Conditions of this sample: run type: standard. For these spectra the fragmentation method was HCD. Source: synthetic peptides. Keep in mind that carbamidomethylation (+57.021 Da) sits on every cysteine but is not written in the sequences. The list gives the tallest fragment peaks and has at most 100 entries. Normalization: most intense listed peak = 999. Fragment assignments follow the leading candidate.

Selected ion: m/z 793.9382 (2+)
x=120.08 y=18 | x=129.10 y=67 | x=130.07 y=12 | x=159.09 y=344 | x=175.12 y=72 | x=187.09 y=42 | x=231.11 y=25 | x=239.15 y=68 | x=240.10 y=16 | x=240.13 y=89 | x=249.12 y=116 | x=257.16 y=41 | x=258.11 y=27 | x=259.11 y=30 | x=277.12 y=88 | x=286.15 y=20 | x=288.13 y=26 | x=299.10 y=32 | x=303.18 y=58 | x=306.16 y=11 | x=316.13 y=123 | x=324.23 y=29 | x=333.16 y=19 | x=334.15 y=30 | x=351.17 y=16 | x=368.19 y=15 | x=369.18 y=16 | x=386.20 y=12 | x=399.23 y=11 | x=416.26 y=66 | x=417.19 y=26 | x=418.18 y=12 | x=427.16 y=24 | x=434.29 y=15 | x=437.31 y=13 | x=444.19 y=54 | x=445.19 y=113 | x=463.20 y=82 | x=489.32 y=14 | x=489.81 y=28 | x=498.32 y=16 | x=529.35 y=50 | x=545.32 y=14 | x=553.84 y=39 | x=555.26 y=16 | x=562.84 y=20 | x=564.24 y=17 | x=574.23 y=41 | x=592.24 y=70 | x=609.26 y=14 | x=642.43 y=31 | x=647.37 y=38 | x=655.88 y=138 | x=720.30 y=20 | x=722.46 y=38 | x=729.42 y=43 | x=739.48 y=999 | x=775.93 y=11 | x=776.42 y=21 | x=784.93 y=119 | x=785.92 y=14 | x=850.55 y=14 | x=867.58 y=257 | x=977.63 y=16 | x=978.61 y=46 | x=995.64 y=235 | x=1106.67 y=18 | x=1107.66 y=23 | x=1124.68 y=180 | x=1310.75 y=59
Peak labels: y1 (175.12), y2 (303.18), y3 (416.26), y4 (529.35), y5 (642.43), y6 (739.48), y7 (867.58), y7++ (434.29), y8 (995.64), y8++ (498.32), y9 (1124.68), y9++ (562.84), y10 (1310.75), y10++ (655.88), y11++ (729.42), b2 (277.12), b3 (463.20), b4 (592.24), b5 (720.30), y2-NH3 (286.15), y3-NH3 (399.23), y6-NH3 (722.46), y7-NH3 (850.55), y8-NH3 (978.61), y8-NH3++ (489.81), y9-H2O (1106.67), y9-NH3 (1107.66), y9-H2O++ (553.84), y10-NH3++ (647.37), b2-H2O (259.11), b3-H2O (445.19), b4-H2O (574.23), a2 (249.12), a4 (564.24), parent-H2O++ (784.93), EQ-H2O internal (240.10), QK internal (257.16), EQ internal (258.11), WE-CO internal (288.13), FW-CO internal (306.16), WE internal (316.13), PLL internal (324.23), FW internal (334.15), EQK-H2O internal (368.19), EQK internal (386.20), PLLI internal (437.31), WEQ internal (444.19), F immonium (120.08), W immonium (159.09)
Putative peptide: EFWEQKPLLIQR (99%)
Modified residues: none; Monoisotopic mass: 1585.8617 Da; Share of listed intensity explained: 87%; Bond coverage: 11 of 11; Precursor neutral mass: 1585.862 Da